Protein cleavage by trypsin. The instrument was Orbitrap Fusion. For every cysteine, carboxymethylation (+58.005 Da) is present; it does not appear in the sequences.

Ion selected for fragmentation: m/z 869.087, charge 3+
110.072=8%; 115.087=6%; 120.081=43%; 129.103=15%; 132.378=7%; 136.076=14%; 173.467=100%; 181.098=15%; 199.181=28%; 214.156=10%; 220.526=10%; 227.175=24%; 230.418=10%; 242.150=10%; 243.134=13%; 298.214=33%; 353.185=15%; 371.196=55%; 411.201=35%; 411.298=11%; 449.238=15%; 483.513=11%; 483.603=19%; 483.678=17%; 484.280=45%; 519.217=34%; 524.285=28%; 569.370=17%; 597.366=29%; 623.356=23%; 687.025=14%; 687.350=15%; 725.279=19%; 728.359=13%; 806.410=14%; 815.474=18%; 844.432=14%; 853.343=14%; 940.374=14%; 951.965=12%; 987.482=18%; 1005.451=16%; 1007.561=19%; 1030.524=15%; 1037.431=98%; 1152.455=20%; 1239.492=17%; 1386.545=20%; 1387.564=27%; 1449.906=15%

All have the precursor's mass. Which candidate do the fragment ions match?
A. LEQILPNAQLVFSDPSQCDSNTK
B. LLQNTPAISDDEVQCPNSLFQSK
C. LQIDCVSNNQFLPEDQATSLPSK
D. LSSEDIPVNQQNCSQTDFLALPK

A = LEQILPNAQLVFSDPSQCDSNTK. How many b and y ions match? 14 for A, 1 for B, 1 for C and 0 for D.

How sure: 0.99
Identified fragments: 120.081 -> immonium F; 129.103 -> y1-H2O; 199.181 -> IL-CO internal; 214.156 -> QI-CO internal; 227.175 -> IL internal; 242.150 -> QI internal; 243.134 -> b2; 353.185 -> b3-H2O; 371.196 -> b3; 411.201 -> PNAQ internal; 449.238 -> y4; 484.280 -> b4; 519.217 -> y9++; 524.285 -> PNAQL internal; 569.370 -> a5; 597.366 -> b5; 623.356 -> PNAQLV internal; 725.279 -> y6; 853.343 -> y7; 940.374 -> y8; 1007.561 -> b9; 1037.431 -> y9; 1152.455 -> y10; 1239.492 -> y11; 1386.545 -> y12